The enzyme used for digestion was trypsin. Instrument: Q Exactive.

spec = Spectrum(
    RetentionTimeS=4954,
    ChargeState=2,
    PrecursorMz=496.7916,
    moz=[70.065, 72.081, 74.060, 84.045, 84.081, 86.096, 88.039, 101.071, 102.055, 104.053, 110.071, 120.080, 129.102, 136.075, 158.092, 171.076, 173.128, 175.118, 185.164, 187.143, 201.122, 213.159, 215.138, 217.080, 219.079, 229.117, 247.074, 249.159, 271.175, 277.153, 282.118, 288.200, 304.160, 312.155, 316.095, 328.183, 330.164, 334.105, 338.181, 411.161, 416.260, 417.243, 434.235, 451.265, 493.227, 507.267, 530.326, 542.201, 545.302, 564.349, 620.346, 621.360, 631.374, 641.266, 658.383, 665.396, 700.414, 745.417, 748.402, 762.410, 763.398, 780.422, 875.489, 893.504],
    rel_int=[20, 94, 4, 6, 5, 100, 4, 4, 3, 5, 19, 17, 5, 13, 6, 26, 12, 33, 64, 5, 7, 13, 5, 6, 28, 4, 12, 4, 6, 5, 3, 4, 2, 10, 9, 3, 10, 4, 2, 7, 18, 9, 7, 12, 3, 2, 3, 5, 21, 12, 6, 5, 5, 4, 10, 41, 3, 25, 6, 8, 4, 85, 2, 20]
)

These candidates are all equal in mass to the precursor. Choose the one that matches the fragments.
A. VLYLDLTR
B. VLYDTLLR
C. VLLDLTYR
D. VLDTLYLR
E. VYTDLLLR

Answer D: VLDTLYLR.

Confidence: confident
Peak labels:
- 72.081: imm. V
- 74.060: imm. T
- 86.096: imm. L/I
- 88.039: imm. D
- 136.075: imm. Y
- 158.092: y(1)-NH3
- 175.118: y(1)
- 185.164: a(2)
- 187.143: int TL-CO
- 201.122: int LD-CO
- 213.159: b(2)
- 215.138: int TL
- 217.080: int DT
- 229.117: int LD
- 249.159: int LY-CO
- 271.175: y(2)-NH3
- 277.153: int LY
- 288.200: y(2)
- 312.155: int LDT-H2O
- 328.183: b(3)
- 330.164: int LDT
- 434.235: y(3)-NH3
- 451.265: y(3)
- 493.227: int DTLY
- 564.349: y(4)
- 665.396: y(5)
- 762.410: y(6)-H2O
- 763.398: y(6)-NH3
- 780.422: y(6)
- 875.489: y(7)-H2O
- 893.504: y(7)
Probable co-eluting peptide: SGHEMVVDTLLER/3 at m/z 495.92, with b(3) 282.118, y(2) 304.160, b(4) 411.161, y(3) 417.243, y(4) 530.326, b(5) 542.201, y(5) 631.374, b(6) 641.266